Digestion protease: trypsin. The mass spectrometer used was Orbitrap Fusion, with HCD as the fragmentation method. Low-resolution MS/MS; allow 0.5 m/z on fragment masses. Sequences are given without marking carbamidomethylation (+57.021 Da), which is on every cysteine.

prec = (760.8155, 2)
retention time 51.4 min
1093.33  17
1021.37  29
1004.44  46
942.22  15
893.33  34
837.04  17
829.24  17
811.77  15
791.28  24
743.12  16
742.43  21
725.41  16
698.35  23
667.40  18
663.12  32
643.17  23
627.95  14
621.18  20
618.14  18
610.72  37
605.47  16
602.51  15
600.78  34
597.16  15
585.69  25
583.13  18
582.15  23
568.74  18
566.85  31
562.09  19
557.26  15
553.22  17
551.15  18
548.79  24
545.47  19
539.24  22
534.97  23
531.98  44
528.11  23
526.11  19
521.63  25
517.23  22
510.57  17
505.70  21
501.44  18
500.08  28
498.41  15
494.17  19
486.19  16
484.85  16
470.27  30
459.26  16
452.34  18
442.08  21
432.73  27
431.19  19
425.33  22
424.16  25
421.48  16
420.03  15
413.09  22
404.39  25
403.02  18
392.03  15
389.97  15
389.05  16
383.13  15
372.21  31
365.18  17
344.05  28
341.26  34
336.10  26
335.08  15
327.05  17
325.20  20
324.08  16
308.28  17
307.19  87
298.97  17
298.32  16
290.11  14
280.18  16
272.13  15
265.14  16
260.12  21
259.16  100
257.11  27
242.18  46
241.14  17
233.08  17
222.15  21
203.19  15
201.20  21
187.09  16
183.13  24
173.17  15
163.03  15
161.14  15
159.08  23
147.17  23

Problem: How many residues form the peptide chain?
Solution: 11 residues long.

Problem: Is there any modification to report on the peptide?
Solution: Affirmative: cyclisation to pyroglutamate on the N-terminus and oxidation on M2.

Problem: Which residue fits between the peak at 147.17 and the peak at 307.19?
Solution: A difference of 160.02 is observed; it matches cysteine (C) with carbamidomethylation, residue mass 160.03.

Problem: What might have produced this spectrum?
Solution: [Gln->pyro-Glu]-QM[Oxidation]IQQYEMYCK - 0.99

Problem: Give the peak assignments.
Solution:
147.17  y1
241.14  b2-H2O
259.16  b2
307.19  y2
344.05  a3
372.21  b3
470.27  y3
500.08  b4
791.28  b6
893.33  y6
1021.37  y7